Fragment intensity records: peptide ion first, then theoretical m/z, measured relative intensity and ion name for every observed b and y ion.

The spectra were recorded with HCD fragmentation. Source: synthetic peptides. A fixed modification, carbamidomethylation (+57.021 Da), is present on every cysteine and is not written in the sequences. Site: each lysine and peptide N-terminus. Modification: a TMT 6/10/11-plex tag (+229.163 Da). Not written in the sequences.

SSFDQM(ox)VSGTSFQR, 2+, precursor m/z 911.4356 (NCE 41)
666.33/1000 <b4>
175.12/440 <y1>
794.39/410 <b5>
317.20/300 <b1>
404.23/270 <b2>
537.28/190 <y4>
695.35/190 <y6>
551.30/150 <b3>
782.38/150 <y7>
881.45/120 <y8>
450.25/110 <y3>
638.33/100 <y5>
303.18/80 <y2>
941.42/40 <b6>

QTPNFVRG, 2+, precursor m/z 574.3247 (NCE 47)
459.28/1000 <b2>
670.37/820 <b4>
358.23/740 <b1>
689.37/330 <y6>
232.14/190 <y2>
817.44/130 <b5>
478.28/120 <y4>
331.21/90 <y3>
592.32/40 <y5>
916.51/40 <b6>

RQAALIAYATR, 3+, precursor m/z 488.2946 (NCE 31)
477.31/1000 <b7++>
175.12/720 <y1>
385.25/680 <b5++>
441.79/650 <b6++>
328.71/550 <b4++>
347.20/290 <y3>
293.19/210 <b3++>
257.67/170 <b2++>
193.64/140 <b1++>
386.27/130 <b1>
276.17/110 <y2>
255.64/20 <y4++>

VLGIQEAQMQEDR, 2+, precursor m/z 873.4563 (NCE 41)
175.12/1000 <y1>
329.24/980 <b1>
499.34/640 <b3>
442.32/340 <b2>
612.43/330 <b4>
290.15/310 <y2>
740.49/160 <b5>
869.53/150 <b6>
877.38/140 <y7>
940.57/80 <b7>
678.29/70 <y5>
419.19/60 <y3>
1304.59/60 <y11>
1417.67/60 <y12>
439.20/50 <y7++>
547.25/50 <y4>
1006.43/40 <y8>
1068.63/40 <b8>
806.35/30 <y6>
1134.48/30 <y9>
1247.57/10 <y10>

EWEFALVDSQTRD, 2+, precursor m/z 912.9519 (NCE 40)
606.28/1000 <y5>
359.21/810 <b1>
674.33/470 <b3>
892.44/390 <b5>
821.40/340 <b4>
545.29/230 <b2>
1005.52/210 <b6>
290.15/70 <y2>
721.31/70 <y6>
1004.50/70 <y9>
1151.57/70 <y10>
820.38/50 <y7>
933.46/50 <y8>
1219.62/50 <b8>
391.19/40 <y3>
519.25/30 <y4>
1104.59/30 <b7>
1466.69/30 <y12>

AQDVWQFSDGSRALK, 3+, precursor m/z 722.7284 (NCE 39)
430.78/1000 <y6++>
544.29/670 <b3>
643.36/381 <b4>
376.28/268 <y1>
560.40/196 <y3>
301.21/175 <b1>
829.44/175 <b5>
811.95/165 <y12++>
489.36/134 <y2>
429.27/124 <b2>
957.50/93 <b6>
860.55/82 <y6>
762.41/62 <y11++>
669.37/52 <y10++>
1306.63/52 <b9>
869.46/41 <y13++>
933.49/41 <y14++>
1062.61/31 <y8>
1104.57/31 <b7>
1209.68/31 <y9>
488.29/21 <y7++>
803.89/21 <b12++>
975.58/21 <y7>
1523.82/21 <y11>
402.27/10 <y5++>
605.34/10 <y9++>

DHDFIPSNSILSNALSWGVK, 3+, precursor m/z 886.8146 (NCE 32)
857.44/1000 <b5>
532.37/640 <y3>
805.48/520 <y5>
376.28/440 <y1>
621.80/320 <b9++>
718.44/320 <y4>
870.94/320 <b14++>
918.56/280 <y6>
744.35/240 <b4>
475.34/160 <y2>
734.89/120 <b11++>
989.60/120 <y7>
1103.64/120 <y8>
1190.67/120 <y9>
1303.76/120 <y10>
597.28/80 <b3>
678.34/80 <b10++>
835.42/80 <b13++>
1355.68/80 <b10>
429.22/40 <b5++>
578.29/40 <b8++>
1155.56/40 <b8>
1468.76/40 <b11>

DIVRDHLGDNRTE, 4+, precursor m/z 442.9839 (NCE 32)
483.27/1000 <b6++>
414.74/900 <b5++>
691.30/360 <y6>
519.25/320 <y4>
345.20/150 <b1>
634.28/90 <y5>
322.52/60 <b6+++>
458.28/60 <b2>
357.23/40 <b4++>
405.21/40 <y3>
417.56/40 <b9+++>
148.06/30 <y1>
625.84/30 <b9++>
804.38/30 <y7>
249.11/20 <y2>
557.35/20 <b3>
811.43/20 <b12++>
828.48/20 <b5>
507.61/10 <b11+++>
568.32/10 <b8++>

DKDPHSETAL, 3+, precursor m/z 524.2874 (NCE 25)
409.24/1000 <b3++>
754.37/200 <y7>
526.30/100 <b5++>
634.34/90 <b7++>
720.38/70 <b9++>
684.86/60 <b8++>
132.10/30 <y1>
203.14/30 <y2>
569.82/30 <b6++>
304.19/20 <y3>
817.48/10 <b3>

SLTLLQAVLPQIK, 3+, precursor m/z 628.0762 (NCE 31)
714.47/1000 <y4>
357.74/400 <y4++>
644.42/300 <b4>
956.60/220 <b7>
757.50/190 <b5>
489.36/180 <y2>
1055.67/180 <b8>
376.28/150 <y1>
827.56/120 <y5>
885.56/100 <b6>
1168.75/90 <b9>
414.28/70 <y5++>
617.42/70 <y3>
531.33/30 <b3>
926.62/30 <y6>
997.66/20 <y7>
309.21/10 <y3++>
430.29/10 <b2>

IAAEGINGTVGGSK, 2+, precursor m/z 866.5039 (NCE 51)
343.25/1000 <b1>
414.29/820 <b2>
485.33/360 <b3>
614.37/270 <b4>
671.39/240 <b5>
376.28/120 <y1>
577.35/120 <y4>
463.31/60 <y2>
520.33/50 <y3>
676.42/30 <y5>
784.48/30 <b6>
898.52/30 <b7>

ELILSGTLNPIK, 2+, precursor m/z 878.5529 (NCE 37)
586.41/1000 <y3>
472.30/810 <b2>
585.38/810 <b3>
376.28/630 <y1>
359.21/580 <b1>
698.46/430 <b4>
1170.69/320 <b9>
700.46/310 <y4>
1171.72/300 <y9>
1058.64/260 <y8>
943.57/250 <b7>
785.50/200 <b5>
971.61/160 <y7>
842.52/120 <b6>
1056.65/120 <b8>
813.54/100 <y5>
1284.81/80 <y10>
914.59/60 <y6>
489.36/50 <y2>
1397.89/50 <y11>
1380.83/40 <b11>
1267.75/30 <b10>